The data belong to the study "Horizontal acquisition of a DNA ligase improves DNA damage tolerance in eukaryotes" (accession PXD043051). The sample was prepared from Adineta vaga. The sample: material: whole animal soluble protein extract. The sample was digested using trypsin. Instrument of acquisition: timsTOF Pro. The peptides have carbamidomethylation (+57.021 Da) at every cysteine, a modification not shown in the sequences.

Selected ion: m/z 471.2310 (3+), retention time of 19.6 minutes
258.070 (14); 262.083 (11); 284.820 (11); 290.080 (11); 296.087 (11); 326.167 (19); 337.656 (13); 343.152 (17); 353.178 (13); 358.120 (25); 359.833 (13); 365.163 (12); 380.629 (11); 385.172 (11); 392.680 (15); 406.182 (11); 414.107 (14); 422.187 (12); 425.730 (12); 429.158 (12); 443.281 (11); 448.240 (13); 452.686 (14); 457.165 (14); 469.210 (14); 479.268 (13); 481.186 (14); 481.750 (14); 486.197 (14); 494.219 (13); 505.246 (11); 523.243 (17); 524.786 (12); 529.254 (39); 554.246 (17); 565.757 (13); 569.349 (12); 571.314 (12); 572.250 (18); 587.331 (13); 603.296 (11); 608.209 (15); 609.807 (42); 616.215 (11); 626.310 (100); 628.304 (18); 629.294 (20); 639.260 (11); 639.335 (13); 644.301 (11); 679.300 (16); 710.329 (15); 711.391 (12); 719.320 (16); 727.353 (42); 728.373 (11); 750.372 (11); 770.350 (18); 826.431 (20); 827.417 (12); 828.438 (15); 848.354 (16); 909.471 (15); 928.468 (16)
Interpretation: IPNCTVTPHMNK (confidence 90%)
Formula: C59H98N18O18S2
Theoretical neutral mass: 1410.6748 Da
Intensity explained: 24%
Backbone bonds with an ion: 4 of 11
Residues the ladder does not order: I1-T5, H9-K12
Assignments: y5 = 626.310; y6 = 727.353; y4 = 529.254; y7 = 826.431; int(PNCTV) = 572.250; y8-H2O = 909.471; y6-NH3 = 710.329